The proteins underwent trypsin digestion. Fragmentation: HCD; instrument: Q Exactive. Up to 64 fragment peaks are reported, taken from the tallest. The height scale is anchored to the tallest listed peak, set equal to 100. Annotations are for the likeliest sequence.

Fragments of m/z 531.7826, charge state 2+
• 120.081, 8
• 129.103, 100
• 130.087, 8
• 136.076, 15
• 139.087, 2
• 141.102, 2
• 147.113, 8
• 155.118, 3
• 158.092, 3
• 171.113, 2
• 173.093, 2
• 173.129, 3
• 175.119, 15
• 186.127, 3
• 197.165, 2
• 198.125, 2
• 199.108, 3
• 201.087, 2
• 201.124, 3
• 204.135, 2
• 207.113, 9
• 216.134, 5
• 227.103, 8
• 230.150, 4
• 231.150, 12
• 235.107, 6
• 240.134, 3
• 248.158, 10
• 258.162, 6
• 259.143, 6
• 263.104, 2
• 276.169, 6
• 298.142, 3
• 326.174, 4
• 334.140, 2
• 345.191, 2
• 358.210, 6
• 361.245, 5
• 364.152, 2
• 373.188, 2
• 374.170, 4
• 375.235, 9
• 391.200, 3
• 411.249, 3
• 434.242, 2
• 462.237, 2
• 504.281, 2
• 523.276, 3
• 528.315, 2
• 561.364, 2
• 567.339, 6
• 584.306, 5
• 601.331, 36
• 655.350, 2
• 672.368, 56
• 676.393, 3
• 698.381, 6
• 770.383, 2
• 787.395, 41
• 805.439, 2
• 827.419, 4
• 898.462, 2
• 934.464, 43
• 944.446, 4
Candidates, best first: no reliable match